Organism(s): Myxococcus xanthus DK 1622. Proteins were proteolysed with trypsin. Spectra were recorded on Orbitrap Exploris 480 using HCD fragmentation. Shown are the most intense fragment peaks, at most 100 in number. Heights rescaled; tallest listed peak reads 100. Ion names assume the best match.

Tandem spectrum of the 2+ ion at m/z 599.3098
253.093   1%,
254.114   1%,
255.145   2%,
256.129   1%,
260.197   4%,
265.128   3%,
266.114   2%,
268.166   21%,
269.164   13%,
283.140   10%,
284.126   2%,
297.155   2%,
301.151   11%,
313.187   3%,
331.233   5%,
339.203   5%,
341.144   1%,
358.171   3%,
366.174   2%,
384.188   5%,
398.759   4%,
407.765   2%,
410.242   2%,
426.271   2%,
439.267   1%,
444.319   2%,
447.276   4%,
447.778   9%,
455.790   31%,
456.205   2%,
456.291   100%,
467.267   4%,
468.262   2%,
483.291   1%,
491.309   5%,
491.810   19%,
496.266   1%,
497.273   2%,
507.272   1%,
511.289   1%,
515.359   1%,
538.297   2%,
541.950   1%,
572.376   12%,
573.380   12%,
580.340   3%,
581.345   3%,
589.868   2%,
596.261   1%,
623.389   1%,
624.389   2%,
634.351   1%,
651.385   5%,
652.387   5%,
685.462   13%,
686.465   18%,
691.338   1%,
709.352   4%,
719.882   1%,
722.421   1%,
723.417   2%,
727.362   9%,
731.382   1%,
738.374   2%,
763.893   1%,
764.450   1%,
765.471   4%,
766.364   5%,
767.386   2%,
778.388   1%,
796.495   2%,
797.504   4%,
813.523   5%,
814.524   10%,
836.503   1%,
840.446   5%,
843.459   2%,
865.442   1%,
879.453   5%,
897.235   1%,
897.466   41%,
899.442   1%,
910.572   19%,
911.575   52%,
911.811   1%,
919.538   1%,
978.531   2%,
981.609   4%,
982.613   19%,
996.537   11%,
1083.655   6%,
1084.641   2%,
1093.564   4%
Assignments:
y2+: 269.16
y3+: 384.19
y4+: 497.27
y6+: 727.36
y7+: 840.45
y8+: 897.47
y9+: 996.54
b3+: 301.15
b4+: 358.17
y3-H2O+: 366.17
y6-H2O+: 709.35
y8-H2O+: 879.45
y9-H2O+: 978.53
b3-H2O+: 283.14
b3-NH3+: 284.13
b4-NH3+: 341.14
Peptide call: NSVGLETLDHL 99%
Chemical formula: C51H84N14O19
Calculated monoisotopic mass: 1196.6037 Da
Precursor error: +1.1 ppm
Intensity explained: 21%
Cleavages seen: 7 of 10
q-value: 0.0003
Taxon: Myxococcus xanthus